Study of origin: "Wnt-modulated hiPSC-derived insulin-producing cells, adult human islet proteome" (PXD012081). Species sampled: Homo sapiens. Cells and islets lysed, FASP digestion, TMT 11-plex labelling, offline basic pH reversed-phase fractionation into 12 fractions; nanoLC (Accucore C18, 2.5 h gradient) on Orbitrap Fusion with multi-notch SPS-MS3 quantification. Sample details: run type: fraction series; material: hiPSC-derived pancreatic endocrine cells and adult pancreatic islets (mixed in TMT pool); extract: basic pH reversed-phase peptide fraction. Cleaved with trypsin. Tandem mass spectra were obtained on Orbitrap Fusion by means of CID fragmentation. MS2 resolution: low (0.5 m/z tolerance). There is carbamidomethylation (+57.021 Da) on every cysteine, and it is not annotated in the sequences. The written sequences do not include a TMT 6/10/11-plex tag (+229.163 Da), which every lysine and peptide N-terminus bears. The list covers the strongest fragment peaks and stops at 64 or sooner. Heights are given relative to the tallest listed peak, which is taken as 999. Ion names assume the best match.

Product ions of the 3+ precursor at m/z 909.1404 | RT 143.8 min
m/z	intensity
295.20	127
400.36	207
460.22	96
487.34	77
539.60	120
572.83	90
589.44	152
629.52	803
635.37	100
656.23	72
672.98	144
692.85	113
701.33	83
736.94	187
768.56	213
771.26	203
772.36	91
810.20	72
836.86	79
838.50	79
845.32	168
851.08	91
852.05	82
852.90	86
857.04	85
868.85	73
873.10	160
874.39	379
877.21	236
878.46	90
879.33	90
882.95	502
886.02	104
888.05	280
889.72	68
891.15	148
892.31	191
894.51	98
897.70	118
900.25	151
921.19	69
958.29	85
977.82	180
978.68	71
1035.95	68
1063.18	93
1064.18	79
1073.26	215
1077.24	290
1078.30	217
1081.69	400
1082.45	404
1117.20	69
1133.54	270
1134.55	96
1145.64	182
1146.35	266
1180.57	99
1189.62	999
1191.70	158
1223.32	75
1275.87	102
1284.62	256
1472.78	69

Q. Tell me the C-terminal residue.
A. R = arginine.

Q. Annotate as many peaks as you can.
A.
1077.24 y7+
1133.54 y17++
1078.30 y7+ isotope
768.56 b11++
771.26 b5+
977.82 y14++
589.44 y3+
900.25 b6+
295.20 y3++
1275.87 b18++
460.22 b2+
772.36 b5+ isotope
1223.32 b8+
656.23 b4+
1035.95 y15++

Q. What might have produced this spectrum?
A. TEPVDEYCIQALPEFDGKR (prob. 90%)

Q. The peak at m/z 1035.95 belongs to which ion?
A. For m/z 1035.95, the assignment is y15++: the last 15 residues (DEYCIQALPEFDGKR), charge 2+.